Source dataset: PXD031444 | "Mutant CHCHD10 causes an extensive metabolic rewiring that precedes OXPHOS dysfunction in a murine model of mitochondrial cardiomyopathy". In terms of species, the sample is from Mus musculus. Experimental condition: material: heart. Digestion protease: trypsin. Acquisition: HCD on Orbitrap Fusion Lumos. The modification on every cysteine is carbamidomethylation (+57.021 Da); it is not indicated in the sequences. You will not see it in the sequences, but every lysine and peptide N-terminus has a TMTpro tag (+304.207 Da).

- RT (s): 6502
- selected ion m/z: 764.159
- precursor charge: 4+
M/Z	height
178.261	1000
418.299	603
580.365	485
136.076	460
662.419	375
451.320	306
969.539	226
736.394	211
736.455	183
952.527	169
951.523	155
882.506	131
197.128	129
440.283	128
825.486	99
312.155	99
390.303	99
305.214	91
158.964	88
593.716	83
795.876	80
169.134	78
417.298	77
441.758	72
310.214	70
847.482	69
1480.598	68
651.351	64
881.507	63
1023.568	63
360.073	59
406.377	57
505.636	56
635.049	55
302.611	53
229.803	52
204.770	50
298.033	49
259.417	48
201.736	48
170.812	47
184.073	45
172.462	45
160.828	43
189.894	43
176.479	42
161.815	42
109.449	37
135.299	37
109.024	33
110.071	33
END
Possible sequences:
1. IPFYGSYTEMDPVIIASEGVEK | highly likely, 90%
Matched intensity: 57%
Bond coverage: 10 of 21
Order not shown by the fragments: P2-F3, Y7-I15, S17-E18, G19-V20
Fragment assignments:
m/z 418.299: b(1)
m/z 580.365: y(2)
m/z 136.076: Y immonium
m/z 662.419: b(3)
m/z 451.320: y(1)
m/z 969.539: b(6)
m/z 736.455: y(4)
m/z 952.527: y(6)
m/z 951.523: b(6)-H2O
m/z 882.506: b(5)
m/z 197.128: int. PV
m/z 825.486: b(4)
m/z 312.155: int. DPV
m/z 390.303: a(1)
m/z 305.214: cleaved tag
m/z 169.134: int. PV-CO
m/z 310.214: int. PVI
m/z 847.482: y(5)-H2O
m/z 1023.568: y(7)